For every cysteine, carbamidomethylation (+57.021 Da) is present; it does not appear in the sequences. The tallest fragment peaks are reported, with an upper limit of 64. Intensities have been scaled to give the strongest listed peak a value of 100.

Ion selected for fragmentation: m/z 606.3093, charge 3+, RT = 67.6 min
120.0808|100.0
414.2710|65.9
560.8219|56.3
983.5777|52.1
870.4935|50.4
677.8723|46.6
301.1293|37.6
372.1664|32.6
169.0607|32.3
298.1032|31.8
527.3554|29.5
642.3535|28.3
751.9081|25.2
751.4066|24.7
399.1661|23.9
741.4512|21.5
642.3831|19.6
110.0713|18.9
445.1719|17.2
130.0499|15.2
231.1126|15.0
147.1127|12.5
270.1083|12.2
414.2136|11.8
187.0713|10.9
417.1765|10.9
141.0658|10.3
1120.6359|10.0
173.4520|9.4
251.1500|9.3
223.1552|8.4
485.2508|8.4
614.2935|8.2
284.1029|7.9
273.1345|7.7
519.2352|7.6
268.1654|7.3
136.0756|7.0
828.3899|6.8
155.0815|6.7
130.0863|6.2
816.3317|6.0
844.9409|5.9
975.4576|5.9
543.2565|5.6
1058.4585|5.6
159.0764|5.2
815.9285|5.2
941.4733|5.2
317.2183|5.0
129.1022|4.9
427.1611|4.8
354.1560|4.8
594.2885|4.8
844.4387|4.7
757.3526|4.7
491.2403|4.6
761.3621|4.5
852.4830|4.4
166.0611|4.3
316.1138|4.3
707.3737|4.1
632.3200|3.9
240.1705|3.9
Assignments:
m/z 110.0713: imm(H)
m/z 120.0808: imm(F)
m/z 129.1022: y1-H2O
m/z 130.0863: y1-NH3
m/z 136.0756: imm(Y)
m/z 147.1127: y1
m/z 155.0815: int. PG
m/z 159.0764: a2
m/z 169.0607: b2-H2O
m/z 187.0713: b2
m/z 223.1552: int. HI-CO
m/z 251.1500: int. HI
m/z 268.1654: int. LPG
m/z 273.1345: int. YH-CO
m/z 298.1032: b3-H2O
m/z 301.1293: int. YH
m/z 316.1138: b3
m/z 317.2183: y3
m/z 372.1664: int. AYH
m/z 414.2136: int. YHI
m/z 414.2710: y4
m/z 445.1719: b4-H2O
m/z 485.2508: int. AYHI
m/z 519.2352: int. FAYH
m/z 527.3554: y5
m/z 543.2565: int. YHIE
m/z 560.8219: y10^2
m/z 642.3535: y11^2
m/z 642.3831: y6
m/z 677.8723: y12^2
m/z 741.4512: y7
m/z 751.4066: y13^2
m/z 751.9081: y13^2 13C
m/z 815.9285: y14^2
m/z 816.3317: b7-H2O
m/z 844.4387: y15^2
m/z 844.9409: y15^2 13C
m/z 852.4830: y8-H2O
m/z 870.4935: y8
m/z 983.5777: y9
m/z 1058.4585: b9-H2O
m/z 1120.6359: y10
Assignment: EGEFAYHIEVDLPGIK (secure)
Modified residues: none
Molecular formula: C84H125N19O26
Intensity explained: 83%
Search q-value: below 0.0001
Protein match: Heat shock protein Hsp20 (SMUL_0547, A0AA86AL32)
Species: Sulfurospirillum multivorans
Observed mass: 1815.906 Da
Order not shown by the fragments: G14-I15

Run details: The study covers Sulfurospirillum multivorans and Sulfurospirillum cavolei NBRC 109482. Sample details: material: cells; extract: crude extract, short SDS gel cleanup. Protein digestion was performed with trypsin. Instrument = Orbitrap Fusion; fragmentation = HCD.